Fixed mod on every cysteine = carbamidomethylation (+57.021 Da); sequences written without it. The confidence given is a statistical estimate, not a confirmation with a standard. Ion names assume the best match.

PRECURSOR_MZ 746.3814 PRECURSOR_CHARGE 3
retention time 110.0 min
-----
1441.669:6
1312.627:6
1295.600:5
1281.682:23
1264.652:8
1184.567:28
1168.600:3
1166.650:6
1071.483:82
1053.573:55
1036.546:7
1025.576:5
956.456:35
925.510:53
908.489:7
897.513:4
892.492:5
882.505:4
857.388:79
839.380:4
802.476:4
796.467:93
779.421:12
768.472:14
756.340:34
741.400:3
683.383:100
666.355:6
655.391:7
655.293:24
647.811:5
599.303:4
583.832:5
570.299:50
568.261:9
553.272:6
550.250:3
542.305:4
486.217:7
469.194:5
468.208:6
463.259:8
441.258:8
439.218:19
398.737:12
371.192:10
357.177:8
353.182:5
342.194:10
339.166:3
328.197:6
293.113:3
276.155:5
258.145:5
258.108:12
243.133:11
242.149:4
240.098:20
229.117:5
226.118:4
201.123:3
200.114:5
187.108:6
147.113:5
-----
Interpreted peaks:
  147.113 y1
  276.155 y2
  439.218 y3
  568.261 y4
  655.293 y5
  756.340 y6
  857.388 y7
  956.456 y8
  1071.483 y9
  1184.567 y10
  1312.627 y11
  1441.669 y12
  200.114 b1
  441.258 b3
  570.299 b4
  683.383 b5
  342.194 b5²⁺
  796.467 b6
  398.737 b6²⁺
  925.510 b7
  463.259 b7²⁺
  1053.573 b8
  1166.650 b9
  583.832 b9²⁺
  1281.682 b10
  741.400 b12²⁺
  258.145 y2-H2O
  550.250 y4-H2O
  839.380 y7-H2O
  1295.600 y11-NH3
  647.811 y11-H2O²⁺
  553.272 b4-NH3
  666.355 b5-NH3
  908.489 b7-NH3
  1036.546 b8-NH3
  1264.652 b10-NH3
  542.305 a4
  655.391 a5
  768.472 a6
  897.513 a7
  1025.576 a8
  201.123 internal VT
  229.117 internal LD
  240.098 internal QE-H2O
  242.149 internal IQ
  243.133 internal EI
  258.108 internal QE
  293.113 internal EY
  353.182 internal IQE-H2O
  357.177 internal QLD
  371.192 internal IQE
  486.217 internal EQLD
Potential peptides: {"(carb)-RIQEIIEQLDVTTSEYEK": "confident"}
PTMs: carbamylation on the N-terminus
Elemental formula: C96H157N25O36
Theoretical neutral mass: 2236.1223 Da
Mass error: +0.0 ppm
Share of listed intensity explained: 94%
Backbone bonds with an ion: 16 of 17
Order not shown by the fragments: I2-Q3

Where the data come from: Species sampled: Homo sapiens. The sample: strain: NB4; material: cells; medium: RPMI-1640; method: label-free nanoLC-MS/MS, Q Exactive, Top10 HCD. Protease used: trypsin. The experiment used HCD for fragmentation.